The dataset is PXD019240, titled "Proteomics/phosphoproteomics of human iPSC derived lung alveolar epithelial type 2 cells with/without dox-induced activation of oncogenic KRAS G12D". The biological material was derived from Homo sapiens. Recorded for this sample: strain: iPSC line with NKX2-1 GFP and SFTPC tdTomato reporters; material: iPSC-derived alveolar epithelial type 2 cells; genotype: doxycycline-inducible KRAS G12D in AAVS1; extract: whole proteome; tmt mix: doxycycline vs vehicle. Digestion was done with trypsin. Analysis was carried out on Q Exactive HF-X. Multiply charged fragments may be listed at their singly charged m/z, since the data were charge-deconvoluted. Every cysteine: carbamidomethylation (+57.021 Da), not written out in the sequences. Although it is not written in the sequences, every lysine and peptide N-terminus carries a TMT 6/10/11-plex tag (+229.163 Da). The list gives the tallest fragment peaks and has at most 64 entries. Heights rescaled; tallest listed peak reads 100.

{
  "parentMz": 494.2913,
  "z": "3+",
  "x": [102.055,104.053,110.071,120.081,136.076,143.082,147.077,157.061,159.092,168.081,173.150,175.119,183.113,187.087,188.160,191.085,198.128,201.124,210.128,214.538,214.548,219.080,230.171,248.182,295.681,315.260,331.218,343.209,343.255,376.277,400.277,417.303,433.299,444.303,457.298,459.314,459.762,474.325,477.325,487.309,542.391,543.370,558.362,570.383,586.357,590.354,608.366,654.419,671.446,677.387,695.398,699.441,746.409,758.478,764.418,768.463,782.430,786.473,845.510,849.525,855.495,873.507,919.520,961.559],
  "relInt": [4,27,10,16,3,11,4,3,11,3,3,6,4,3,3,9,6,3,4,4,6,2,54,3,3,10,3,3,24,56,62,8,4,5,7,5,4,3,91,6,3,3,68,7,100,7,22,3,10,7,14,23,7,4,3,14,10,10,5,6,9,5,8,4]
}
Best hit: LGWLSSMTK
Probability: 0.99
Molecular formula: C62[13C]8H115N13[15N]2O17S
Intensity explained: 79%
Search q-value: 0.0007
Protein: Conserved oligomeric Golgi complex subunit 1 (COG1, Q8WTW3)
Protein positions: 972-980
Protein's organism: Homo sapiens
Precursor neutral mass: 1479.852 Da
Stretches of unproven order: none
Peak annotations: b3 (586.357), y2 (477.325), a3 (558.362), b2 (400.277), y1 (376.277), cleaved tag (230.171), imm M (104.053), b1 (343.255), b4 (699.441), y3 (608.366), b5-H2O (768.463), y4 (695.398), imm W (159.092), b5 (786.473), a4 (671.446), a1 (315.260), y5 (782.430), b6-H2O (855.495), int SM-CO (191.085), y3-H2O (590.354), y4-H2O (677.387), a6 (845.510), y2-H2O (459.314), b6 (873.507), int LS-H2O (183.113), a5 (758.478), y5-H2O (764.418), y3-H2O++ (295.681), int LS (201.124), int SM (219.080)